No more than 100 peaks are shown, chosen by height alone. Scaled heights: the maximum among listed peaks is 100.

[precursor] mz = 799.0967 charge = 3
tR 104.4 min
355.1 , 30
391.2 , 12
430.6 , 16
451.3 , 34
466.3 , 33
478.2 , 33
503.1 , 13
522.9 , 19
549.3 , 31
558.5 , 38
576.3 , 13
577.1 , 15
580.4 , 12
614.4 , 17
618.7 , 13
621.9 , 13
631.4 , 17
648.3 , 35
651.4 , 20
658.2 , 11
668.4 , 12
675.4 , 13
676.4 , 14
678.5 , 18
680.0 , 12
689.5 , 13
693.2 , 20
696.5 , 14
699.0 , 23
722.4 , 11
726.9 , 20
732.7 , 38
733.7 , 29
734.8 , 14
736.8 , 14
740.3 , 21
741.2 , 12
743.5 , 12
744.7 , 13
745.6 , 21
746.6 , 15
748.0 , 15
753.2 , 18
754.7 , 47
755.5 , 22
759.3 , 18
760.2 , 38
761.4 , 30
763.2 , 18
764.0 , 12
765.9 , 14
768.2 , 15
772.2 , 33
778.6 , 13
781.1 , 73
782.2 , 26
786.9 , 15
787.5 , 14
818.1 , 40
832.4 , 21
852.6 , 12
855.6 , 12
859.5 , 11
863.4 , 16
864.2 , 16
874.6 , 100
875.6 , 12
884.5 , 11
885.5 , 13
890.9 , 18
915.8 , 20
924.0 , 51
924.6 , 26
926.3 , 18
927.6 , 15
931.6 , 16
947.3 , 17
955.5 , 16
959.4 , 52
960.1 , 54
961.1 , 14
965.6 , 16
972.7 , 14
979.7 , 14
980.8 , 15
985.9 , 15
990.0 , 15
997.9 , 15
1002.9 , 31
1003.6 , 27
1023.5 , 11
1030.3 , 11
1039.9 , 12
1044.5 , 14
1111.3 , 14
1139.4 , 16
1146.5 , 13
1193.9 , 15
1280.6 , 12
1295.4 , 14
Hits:
  [TMTpro]-NGGTILAIAGEDFAIVASDTR (prob. 99%)
PTMs: a TMTpro tag on the N-terminus; Error: -1.4 ppm; Backbone bonds with an ion: 12 of 20; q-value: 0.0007; Protein match: Proteasome subunit beta type-1 (PSMB1, P20618); Protein positions: 36-56; Taxon: Homo sapiens; Precursor neutral mass: 2394.268 Da
Identified fragments: 391.2: y3; 478.2: y4; 549.3: y5; 648.3: y6; 651.4: b11++; 676.4: y13++; 732.7: y14++; 818.1: b14++; 832.4: y8; 874.6: b15++; 924.0: b16++; 931.6: b7; 959.4: b17++; 979.7: y9; 1002.9: b18++; 1044.5: b8; 1111.3: b20++; 1280.6: y12

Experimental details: Species of origin: Homo sapiens. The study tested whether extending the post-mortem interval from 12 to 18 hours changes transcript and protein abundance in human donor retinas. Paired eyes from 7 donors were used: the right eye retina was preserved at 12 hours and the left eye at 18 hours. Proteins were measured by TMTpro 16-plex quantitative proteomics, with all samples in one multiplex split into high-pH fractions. Sample conditions: material: retina (macular punch inferior to fovea); mixed in multiplex: post-mortem interval 12 h and 18 h, 7 donors; fraction: high pH fraction 25% acetonitrile. Enzyme used for proteolysis: trypsin. These are CID spectra acquired on Orbitrap Eclipse. Expect fragment mass errors of up to 0.5 m/z.